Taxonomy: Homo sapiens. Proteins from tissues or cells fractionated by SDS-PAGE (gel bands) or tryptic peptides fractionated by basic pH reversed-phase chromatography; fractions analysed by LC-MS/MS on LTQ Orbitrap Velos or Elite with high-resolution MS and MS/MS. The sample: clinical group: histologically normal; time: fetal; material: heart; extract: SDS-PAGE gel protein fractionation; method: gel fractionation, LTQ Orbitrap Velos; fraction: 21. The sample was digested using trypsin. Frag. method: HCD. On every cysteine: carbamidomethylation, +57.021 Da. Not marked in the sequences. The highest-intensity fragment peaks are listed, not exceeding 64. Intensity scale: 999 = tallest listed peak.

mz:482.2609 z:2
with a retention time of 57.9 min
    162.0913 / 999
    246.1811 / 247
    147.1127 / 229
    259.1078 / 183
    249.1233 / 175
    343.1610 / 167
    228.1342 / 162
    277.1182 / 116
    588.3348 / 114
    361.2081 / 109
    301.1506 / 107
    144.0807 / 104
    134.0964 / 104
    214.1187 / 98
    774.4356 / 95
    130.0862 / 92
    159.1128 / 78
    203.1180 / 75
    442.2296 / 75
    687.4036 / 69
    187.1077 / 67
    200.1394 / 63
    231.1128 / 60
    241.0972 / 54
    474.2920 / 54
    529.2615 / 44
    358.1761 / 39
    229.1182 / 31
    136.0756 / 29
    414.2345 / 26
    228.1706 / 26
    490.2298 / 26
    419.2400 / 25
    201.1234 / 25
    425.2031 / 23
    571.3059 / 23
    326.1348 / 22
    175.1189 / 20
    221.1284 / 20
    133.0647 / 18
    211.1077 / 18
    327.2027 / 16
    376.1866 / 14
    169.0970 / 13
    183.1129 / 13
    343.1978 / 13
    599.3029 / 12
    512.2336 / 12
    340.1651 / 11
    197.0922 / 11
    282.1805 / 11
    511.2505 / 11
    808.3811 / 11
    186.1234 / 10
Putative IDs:
1) (+42.01)-FSVNLDVK, almost certain
PTMs: acetylation on the N-terminus
Elemental formula: C44H70N10O14
Calculated mass: 962.5073 Da
Precursor mass error: -0.1 ppm
Intensity explained: 83%
Protein: Alpha-crystallin B chain (CRYAB, P02511)
Observed mass: 962.507 Da
Order taken from the database: none
Peaks accounted for:
mz,ion
130.0862,y1-NH3
147.1127,y1
159.1128,SV-CO internal
162.0913,a1
169.0970,SV-H2O internal
186.1234,VN-CO internal
187.1077,SV internal
200.1394,NL-CO internal
201.1234,LD-CO internal
214.1187,VN internal
228.1342,NL internal
228.1706,y2-H2O
229.1182,LD internal
246.1811,y2
249.1233,a2
259.1078,b2-H2O
277.1182,b2
301.1506,SVN internal
327.2027,VNL internal
343.1610,NLD internal
343.1978,y3-H2O
358.1761,b3-H2O
361.2081,y3
376.1866,b3
414.2345,SVNL internal
442.2296,VNLD internal
474.2920,y4
490.2298,b4
571.3059,y5-NH3
588.3348,y5
687.4036,y6
774.4356,y7